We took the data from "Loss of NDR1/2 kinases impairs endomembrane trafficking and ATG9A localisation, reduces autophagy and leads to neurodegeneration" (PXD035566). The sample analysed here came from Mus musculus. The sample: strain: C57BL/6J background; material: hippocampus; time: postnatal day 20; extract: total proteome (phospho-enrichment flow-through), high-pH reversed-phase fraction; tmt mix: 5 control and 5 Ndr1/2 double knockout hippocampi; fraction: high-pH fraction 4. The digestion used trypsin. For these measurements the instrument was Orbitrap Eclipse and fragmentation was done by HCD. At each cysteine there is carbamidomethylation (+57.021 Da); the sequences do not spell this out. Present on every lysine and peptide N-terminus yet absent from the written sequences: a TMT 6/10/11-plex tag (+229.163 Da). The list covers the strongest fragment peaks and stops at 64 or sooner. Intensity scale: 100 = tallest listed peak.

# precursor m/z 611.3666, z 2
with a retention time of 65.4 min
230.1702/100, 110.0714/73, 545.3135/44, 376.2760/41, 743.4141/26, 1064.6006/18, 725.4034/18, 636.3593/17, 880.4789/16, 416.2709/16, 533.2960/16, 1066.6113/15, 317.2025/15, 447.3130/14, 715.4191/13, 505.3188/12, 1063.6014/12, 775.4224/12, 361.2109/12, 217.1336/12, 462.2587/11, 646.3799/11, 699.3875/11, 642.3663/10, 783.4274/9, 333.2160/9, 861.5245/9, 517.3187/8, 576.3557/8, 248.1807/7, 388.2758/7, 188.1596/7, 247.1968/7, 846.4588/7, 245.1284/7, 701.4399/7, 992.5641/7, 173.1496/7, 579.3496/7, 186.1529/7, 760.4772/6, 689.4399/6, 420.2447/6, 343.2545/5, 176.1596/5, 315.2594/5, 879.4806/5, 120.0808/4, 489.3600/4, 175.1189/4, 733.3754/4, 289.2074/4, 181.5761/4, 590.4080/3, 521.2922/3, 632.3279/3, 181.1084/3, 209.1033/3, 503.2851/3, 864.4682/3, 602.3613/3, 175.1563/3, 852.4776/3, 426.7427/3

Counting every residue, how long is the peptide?
Residues: 7.

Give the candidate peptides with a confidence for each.
MTALEAK (confidence 0.99)

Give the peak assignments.
- y(1) +K, 376.2760
- y(2) +A, 447.3130
- y(3) +E, 576.3557
- y(4) +L, 689.4399
- y(5) +A, 760.4772
- y(6) +T, 861.5245
- b(1) +M, 361.2109
- b(2) +T, 462.2587
- b(3) +A, 533.2960
- b(4) +L, 646.3799
- b(5) +E, 775.4224
- b(6) +A, 846.4588
- a(1), 333.2160
- p-H2O^2, 602.3613
- whole tag, 230.1702
Probable co-eluting peptide: SVEPTHAPFMEK, charge 3, m/z 611.00; its peaks: b(2) 416.2709, y(2) 505.3188, b(3) 545.3135, y(3) 636.3593, b(4) 642.3663, b(5) 743.4141, y(4) 783.4274, b(6) 880.4789